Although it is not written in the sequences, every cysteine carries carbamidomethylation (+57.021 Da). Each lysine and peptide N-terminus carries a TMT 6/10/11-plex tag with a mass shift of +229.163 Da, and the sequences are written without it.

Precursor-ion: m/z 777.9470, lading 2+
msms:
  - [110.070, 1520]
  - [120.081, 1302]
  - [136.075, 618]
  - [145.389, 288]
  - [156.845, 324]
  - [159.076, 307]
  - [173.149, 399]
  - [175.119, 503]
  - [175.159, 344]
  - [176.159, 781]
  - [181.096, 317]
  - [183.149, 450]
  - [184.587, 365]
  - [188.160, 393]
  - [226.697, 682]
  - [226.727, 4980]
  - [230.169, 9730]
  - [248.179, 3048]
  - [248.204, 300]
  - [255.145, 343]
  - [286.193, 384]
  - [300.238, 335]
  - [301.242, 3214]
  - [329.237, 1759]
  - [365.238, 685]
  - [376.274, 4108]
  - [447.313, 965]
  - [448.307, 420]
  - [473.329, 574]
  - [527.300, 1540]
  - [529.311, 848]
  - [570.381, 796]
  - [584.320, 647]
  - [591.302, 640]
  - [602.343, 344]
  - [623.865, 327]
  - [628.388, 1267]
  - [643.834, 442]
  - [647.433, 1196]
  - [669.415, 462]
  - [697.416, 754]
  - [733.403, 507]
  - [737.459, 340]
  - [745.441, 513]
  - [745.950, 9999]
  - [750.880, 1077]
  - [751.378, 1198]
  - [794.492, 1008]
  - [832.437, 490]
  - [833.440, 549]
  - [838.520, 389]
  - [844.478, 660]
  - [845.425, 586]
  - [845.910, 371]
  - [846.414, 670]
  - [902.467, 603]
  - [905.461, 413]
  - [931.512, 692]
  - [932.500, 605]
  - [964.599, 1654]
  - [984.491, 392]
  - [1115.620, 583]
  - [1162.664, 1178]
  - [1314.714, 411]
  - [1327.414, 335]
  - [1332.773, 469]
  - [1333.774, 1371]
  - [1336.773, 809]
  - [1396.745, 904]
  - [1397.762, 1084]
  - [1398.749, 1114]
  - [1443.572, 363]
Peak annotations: 376.274 y1 +K | 447.313 y2 +A | 647.433 y4 +SL | 794.492 y5 +F | 964.599 y7 +GL | 329.237 b1 +V | 591.302 b3 +M[Oxidation]D | 1162.664 y9-CH4SO | 527.300 b3-CH4SO | 584.320 b4-CH4SO | 697.416 b5-CH4SO | 844.478 b6-CH4SO | 931.512 b7-CH4SO | 1115.620 b9-CH4SO | 301.242 a1 | 745.950 precursor-CH4SO²⁺ | 120.081 imm. F | 230.169 whole tag | 932.500 b7-CH4SO iso1
Candidates:
1. VM[Oxidation]DGLFSLAK [99%]
Modified residues: oxidation on M2 | Precursor error: -6.3 ppm | Bonds covered: 6 of 9 | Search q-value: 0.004 | Measured neutral mass: 1553.879 Da | Residues whose order the peaks leave open: M2-D3, G4-L5, S7-L8

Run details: Species of origin: Arabidopsis thaliana. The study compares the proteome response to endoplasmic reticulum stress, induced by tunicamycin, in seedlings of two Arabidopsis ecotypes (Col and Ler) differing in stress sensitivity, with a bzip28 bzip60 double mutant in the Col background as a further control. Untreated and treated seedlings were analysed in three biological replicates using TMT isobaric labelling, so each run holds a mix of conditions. Sample details: material: whole seedlings. Digested with trypsin. Setup: Q Exactive, HCD.